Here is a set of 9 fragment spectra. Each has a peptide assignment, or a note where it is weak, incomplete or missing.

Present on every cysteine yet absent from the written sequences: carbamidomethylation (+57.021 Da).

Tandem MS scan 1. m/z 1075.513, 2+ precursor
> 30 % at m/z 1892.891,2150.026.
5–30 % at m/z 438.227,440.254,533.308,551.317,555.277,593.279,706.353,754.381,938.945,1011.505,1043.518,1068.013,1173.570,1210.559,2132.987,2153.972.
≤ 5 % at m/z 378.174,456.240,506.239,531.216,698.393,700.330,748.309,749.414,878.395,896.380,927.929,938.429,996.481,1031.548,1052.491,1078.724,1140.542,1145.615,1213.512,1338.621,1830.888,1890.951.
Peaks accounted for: {"y3": 378.174, "y4": 506.239, "y5": 593.279, "y6": 706.353, "y9": 1052.491, "y11": 1210.559, "y12": 1338.621, "y17": 1892.891, "y18²⁺": 996.481, "b5": 456.240, "b10": 1011.505, "y17-NH3²⁺": 938.429, "b5-H2O": 438.227, "b6-H2O": 551.317, "precursor-CH4SO²⁺": 1043.518, "precursor": 2150.026, "internal-PTIQ": 440.254, "internal-PTIQD": 555.277}
Best candidate: ASVPTIQDQASAM[+15.9949]QLSQCAK, high
PTMs: oxidation on M13
Species: Homo sapiens
Observed mass: 2149.011 Da

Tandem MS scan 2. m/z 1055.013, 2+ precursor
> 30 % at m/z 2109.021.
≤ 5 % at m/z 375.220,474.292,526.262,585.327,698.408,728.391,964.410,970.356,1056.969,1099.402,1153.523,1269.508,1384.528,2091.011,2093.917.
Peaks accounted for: {"y3": 375.220, "y4": 474.292, "y9": 1153.523, "b5": 585.327, "b6": 698.408, "precursor": 2109.021}
Best candidate: KVEEVLEEEEEEYVVEK, fairly high
PTMs: none
Species: Homo sapiens
Observed mass: 2108.011 Da

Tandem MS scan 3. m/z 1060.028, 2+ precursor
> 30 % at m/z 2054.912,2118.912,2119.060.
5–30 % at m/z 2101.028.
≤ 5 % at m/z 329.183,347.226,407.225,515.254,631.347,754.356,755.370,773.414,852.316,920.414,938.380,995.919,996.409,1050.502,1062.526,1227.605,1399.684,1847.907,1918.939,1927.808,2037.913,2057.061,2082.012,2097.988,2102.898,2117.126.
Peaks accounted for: {"y3": 347.226, "y8": 920.414, "y11": 1227.605, "y13": 1399.684, "y17": 1847.907, "y18": 1918.939, "b6-H2O": 631.347, "b8-H2O": 773.414, "precursor": 2119.060}
Best candidate: SLAYLTAATHGLDEEAESLK, fairly high
PTMs: none
Species: Homo sapiens
Observed mass: 2118.041 Da

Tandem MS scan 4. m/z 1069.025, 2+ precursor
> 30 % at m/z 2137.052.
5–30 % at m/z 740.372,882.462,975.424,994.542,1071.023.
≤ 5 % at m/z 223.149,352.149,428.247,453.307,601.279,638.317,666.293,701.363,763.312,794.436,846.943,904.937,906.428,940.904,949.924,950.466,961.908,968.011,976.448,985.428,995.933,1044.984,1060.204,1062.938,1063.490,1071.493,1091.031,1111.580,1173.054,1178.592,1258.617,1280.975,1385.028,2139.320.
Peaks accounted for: {"y5": 666.293, "y8": 975.424, "y17²⁺": 968.011, "b9": 994.542, "y6-H2O": 763.312, "precursor": 2137.052}
Best candidate: DSPFIAHILPAPPDCFPDK, low
Observed mass: 2136.035 Da

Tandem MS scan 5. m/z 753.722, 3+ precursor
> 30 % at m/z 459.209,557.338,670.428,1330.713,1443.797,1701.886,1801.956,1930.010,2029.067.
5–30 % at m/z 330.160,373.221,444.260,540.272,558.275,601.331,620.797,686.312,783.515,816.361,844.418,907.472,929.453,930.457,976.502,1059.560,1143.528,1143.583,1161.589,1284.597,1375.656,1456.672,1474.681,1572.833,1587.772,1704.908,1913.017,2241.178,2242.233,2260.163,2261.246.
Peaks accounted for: {"y5": 601.331, "y12": 1330.713, "y13": 1443.797, "y14": 1572.833, "y15": 1701.886, "y17": 1930.010, "y18": 2029.067, "b4": 459.209, "b5": 558.275, "b7": 816.361, "b8": 929.453, "b5-H2O": 540.272, "b18-H2O²⁺": 976.502}
Best candidate: TEVEVEELPPIDHGIPITDR, fairly high
PTMs: none
Species: Homo sapiens
Observed mass: 2258.144 Da

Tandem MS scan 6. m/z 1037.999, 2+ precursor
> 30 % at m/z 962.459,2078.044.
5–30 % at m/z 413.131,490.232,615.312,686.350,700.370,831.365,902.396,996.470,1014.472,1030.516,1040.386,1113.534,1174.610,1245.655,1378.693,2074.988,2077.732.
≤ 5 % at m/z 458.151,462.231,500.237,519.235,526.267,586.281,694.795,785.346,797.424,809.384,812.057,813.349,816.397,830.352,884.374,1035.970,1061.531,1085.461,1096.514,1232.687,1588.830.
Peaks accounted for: {"y5": 615.312, "y6": 686.350, "y8": 962.459, "y9": 1061.531, "y10": 1174.610, "y11": 1245.655, "b8": 830.352, "b10": 1014.472, "b11": 1113.534, "y4-H2O": 500.237, "b4-NH3": 413.131, "b9-NH3": 884.374, "b10-H2O": 996.470, "b11-NH3": 1096.514, "precursor": 2074.988}
Best candidate: AEDNADTLALVFEAPNQEK, fairly high
PTMs: none
Species: Homo sapiens
Observed mass: 2073.983 Da

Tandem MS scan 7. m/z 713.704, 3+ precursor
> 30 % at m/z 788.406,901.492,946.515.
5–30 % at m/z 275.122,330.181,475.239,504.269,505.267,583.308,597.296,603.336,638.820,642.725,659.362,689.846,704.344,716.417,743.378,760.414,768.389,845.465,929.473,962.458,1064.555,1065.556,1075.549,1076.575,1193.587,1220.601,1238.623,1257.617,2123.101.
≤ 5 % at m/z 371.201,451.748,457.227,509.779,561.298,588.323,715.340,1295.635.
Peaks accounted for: {"y4": 504.269, "y5": 603.336, "y6": 716.417, "y7": 845.465, "y8": 946.515, "y9": 1075.549, "y10": 1238.623, "b2": 275.122, "b4": 475.239, "b5": 588.323, "b6": 659.362, "b6²⁺": 330.181, "b7": 788.406, "b8": 901.492, "b9": 1064.555, "b10": 1193.587, "b10²⁺": 597.296, "y8-NH3": 929.473, "y10-H2O": 1220.601, "b4-H2O": 457.227, "b11-H2O²⁺": 638.820, "a7": 760.414}
Best candidate: HHISIAEIYETELVDIEK, high
PTMs: none
Species: Homo sapiens
Observed mass: 2138.090 Da

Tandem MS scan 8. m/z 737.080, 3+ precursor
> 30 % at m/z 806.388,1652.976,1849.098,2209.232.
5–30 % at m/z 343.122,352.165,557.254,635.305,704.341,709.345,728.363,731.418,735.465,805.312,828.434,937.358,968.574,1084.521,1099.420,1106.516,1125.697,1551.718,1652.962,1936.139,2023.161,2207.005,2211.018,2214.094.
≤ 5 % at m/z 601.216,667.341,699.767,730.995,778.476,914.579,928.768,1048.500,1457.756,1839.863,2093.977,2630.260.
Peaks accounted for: {"y6": 735.465, "y10": 1125.697, "y14²⁺": 778.476, "y15": 1652.976, "y17": 1849.098, "y18": 1936.139, "y18²⁺": 968.574, "y19": 2023.161, "b6": 557.254, "b11": 1084.521, "b4-H2O": 343.122, "precursor-NH3³⁺": 731.418, "precursor": 2209.232}
Best candidate: DASSPVPPPHVPPPVPPLRPR, fairly high
PTMs: none
Species: Homo sapiens
Observed mass: 2208.218 Da

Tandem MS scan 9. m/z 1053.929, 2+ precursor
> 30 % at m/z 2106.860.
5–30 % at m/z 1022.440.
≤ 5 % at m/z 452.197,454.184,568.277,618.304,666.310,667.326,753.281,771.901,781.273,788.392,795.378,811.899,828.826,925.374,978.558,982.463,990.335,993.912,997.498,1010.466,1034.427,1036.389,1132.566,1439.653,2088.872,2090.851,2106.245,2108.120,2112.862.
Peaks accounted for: {"y5": 666.310, "y15²⁺": 925.374, "b4": 452.197, "precursor": 2106.860}
Best candidate: AWGHPCEM[+15.9949]CPAQPHPCR, low
Observed mass: 2105.843 Da

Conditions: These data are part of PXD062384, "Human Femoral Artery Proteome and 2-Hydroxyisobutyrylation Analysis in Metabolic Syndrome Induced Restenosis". Material from Homo sapiens was analysed. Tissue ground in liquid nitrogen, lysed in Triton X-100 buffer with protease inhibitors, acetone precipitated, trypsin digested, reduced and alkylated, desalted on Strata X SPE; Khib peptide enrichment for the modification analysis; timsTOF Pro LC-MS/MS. Digestion was done with trypsin. Spectra were acquired on timsTOF Pro. Fragment m/z values are singly charged equivalents where a charge could be assigned, and as recorded otherwise.